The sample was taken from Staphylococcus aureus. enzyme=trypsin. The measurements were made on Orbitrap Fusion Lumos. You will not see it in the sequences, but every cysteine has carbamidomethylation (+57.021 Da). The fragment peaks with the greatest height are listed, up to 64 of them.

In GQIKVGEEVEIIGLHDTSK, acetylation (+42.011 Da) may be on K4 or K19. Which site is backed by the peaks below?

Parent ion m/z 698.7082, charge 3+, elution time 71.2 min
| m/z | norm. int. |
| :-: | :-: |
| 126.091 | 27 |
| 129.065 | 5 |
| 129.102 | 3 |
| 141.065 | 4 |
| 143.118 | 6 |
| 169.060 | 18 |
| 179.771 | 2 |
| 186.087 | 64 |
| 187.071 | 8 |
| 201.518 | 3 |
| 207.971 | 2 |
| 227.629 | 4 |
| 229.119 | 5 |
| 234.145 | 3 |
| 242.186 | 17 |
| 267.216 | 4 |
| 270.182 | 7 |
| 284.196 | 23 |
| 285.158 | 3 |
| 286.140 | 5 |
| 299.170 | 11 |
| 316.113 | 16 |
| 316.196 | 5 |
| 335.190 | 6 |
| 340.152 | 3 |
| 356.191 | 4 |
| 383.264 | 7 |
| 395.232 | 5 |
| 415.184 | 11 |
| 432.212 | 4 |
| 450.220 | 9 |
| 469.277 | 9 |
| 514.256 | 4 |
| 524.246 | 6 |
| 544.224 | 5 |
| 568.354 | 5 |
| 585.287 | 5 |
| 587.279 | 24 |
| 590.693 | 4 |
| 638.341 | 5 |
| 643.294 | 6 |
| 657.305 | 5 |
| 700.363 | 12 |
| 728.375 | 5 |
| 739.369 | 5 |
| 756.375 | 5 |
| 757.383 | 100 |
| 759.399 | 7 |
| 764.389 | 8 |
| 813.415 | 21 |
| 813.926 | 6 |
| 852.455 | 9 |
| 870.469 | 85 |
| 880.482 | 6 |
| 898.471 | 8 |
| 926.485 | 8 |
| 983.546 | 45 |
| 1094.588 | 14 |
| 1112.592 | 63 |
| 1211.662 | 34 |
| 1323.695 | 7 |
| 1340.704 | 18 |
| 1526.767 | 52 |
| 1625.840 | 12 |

Take y7 at 757.383, y8 at 870.469 and y10 at 1112.592: this evidence fits K4 and not K19. The peptide is GQIK(ac)VGEEVEIIGLHDTSK; the site is K4.

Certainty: 0.90
Fragment matches: imm(K(ac)-NH3) 126.091; y1-H2O 129.102; imm(K(ac)) 143.118; b2-NH3 169.060; b2 186.087; GE internal 187.071; EV internal 229.119; y2 234.145; K(ac)V-CO internal 242.186; K(ac)V internal 270.182; IK(ac) internal 284.196; VGE internal 286.140; b3 299.170; GEE internal 316.113; y3 335.190; IK(ac)V internal 383.264; VGEE internal 415.184; y4-H2O 432.212; y4 450.220; b4 469.277; y5 587.279; y6 700.363; y7-H2O 739.369; y7 757.383; y15^2 813.415; y8-H2O 852.455; y8 870.469; y16^2 898.471; y9 983.546; y10-H2O 1094.588; y10 1112.592; y11 1211.662; y12 1340.704; y14 1526.767; y15 1625.840